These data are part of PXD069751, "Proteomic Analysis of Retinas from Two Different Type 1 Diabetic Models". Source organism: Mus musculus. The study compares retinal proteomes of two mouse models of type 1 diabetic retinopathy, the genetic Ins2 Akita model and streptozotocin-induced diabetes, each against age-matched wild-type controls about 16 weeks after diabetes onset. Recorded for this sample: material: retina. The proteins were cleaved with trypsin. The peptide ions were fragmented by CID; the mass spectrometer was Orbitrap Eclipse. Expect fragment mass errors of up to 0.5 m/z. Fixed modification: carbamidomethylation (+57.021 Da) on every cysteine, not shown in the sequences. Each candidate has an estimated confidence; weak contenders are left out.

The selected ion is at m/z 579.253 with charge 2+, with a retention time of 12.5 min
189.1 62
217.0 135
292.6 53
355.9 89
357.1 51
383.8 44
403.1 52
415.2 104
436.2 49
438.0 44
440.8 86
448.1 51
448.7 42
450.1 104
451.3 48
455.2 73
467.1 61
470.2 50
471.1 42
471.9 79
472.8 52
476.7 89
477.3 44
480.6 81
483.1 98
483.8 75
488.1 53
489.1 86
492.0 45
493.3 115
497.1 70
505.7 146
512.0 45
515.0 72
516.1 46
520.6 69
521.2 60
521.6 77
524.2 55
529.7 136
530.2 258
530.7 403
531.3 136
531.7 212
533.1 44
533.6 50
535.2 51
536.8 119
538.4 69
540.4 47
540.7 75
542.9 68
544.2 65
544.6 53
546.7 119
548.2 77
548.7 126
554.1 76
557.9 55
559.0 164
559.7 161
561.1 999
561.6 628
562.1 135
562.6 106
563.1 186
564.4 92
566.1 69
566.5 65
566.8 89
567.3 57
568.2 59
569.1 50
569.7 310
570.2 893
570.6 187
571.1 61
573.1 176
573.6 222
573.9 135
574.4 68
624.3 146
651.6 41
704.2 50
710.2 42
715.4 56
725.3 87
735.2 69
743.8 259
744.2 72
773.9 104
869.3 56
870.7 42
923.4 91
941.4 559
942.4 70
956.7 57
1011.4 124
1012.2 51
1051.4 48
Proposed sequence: SESETSTM[Oxidation]AAK (almost certain)
Modifications: oxidation on M8; Elemental formula: C44H76N12O22S; Monoisotopic mass: 1156.4918 Da; Backbone bonds with an ion: 6 of 10; Source protein: Protein ARK2N (Ark2n, Q8BH50); Protein positions: 145-155; Organism: Mus musculus; Neutral mass: 1156.491 Da
Marked peaks: 570.2 precursor-H2O^2, 941.4 y9, 624.3 y6, 217.0 b2, 1011.4 b10, 415.2 b4-H2O, 725.3 y7, 942.4 y9 iso1, 189.1 a2, 869.3 b8, 704.2 b7-H2O, 436.2 y4